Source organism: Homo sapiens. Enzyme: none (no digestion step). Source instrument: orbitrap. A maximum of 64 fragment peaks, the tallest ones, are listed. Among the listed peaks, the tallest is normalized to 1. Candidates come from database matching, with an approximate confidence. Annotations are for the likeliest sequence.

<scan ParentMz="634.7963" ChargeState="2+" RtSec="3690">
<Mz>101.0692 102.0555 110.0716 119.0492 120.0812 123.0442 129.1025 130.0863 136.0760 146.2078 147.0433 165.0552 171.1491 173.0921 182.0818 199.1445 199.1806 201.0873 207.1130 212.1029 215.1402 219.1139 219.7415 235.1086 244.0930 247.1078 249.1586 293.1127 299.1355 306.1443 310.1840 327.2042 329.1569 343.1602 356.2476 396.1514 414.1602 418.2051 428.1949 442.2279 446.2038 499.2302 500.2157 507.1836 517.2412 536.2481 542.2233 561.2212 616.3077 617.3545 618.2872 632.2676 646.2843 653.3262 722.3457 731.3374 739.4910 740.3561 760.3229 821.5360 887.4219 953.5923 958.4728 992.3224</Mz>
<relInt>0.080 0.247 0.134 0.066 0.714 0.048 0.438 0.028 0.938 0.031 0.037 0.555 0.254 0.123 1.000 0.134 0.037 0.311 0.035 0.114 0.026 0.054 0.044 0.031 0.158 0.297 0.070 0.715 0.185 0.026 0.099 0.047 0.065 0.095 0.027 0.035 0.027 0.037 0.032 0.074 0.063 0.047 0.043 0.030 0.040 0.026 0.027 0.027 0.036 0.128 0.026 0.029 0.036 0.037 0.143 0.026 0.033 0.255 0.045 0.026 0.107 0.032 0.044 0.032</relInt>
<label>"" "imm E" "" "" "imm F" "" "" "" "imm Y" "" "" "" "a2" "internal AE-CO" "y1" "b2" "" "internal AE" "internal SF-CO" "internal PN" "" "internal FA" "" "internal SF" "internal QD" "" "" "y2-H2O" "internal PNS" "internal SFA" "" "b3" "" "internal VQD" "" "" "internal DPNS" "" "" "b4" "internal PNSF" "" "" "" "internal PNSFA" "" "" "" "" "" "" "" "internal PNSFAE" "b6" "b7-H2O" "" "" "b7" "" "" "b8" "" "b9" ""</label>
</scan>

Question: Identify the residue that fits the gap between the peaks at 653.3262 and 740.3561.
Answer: The peaks are 87.0299 apart, matching serine (S) with residue mass 87.0320.

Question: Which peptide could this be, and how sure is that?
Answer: VVQDPNSFAEY
Reliability: 0.99

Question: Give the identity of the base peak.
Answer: m/z 182.0818: y1, the last residue (Y), charge 1+.

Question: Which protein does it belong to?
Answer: Protein Bop (RTL10, Q7L3V2), residues 178 to 188.

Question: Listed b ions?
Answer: b2, b3, b4, b6, b7, b8 and b9.

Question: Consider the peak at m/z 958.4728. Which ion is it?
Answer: m/z 958.4728, ion b9, the first 9 residues (VVQDPNSFA), charge 1+.